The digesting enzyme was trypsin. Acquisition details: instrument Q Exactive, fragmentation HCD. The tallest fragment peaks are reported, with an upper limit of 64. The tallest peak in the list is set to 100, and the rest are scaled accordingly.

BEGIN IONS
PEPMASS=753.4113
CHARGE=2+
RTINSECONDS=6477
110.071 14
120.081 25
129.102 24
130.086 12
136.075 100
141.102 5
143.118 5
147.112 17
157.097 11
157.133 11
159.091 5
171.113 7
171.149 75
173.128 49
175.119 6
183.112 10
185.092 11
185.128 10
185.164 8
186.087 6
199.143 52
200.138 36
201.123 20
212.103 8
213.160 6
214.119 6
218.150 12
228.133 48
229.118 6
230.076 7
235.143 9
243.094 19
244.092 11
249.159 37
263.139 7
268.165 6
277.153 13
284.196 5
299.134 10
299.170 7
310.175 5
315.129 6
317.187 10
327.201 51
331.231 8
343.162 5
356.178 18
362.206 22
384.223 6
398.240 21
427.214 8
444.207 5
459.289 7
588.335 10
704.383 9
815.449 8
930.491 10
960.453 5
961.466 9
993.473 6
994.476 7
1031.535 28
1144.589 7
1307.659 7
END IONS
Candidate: VVYLTDNLEQLAK
Reliability: 99%
Elemental formula: C68H112N16O22 | Error: -3.8 ppm | Matched intensity: 45% | Precursor neutral mass: 1504.808 Da
Peak assignments: 136.075 (imm Y), 171.149 (a(2)), 199.143 (b(2)), 200.138 (y(2)-H2O), 1031.535 (y(9)), 129.102 (y(1)-H2O), 362.206 (b(3)), 201.123 (y(2)-NH3), 147.112 (y(1)), 130.086 (y(1)-NH3), 218.150 (y(2)), 930.491 (y(8)), 588.335 (y(5)), 331.231 (y(3)), 815.449 (y(7)), 1307.659 (y(11)), 459.289 (y(4)), 343.162 (internal DNL), 444.207 (internal LTDN)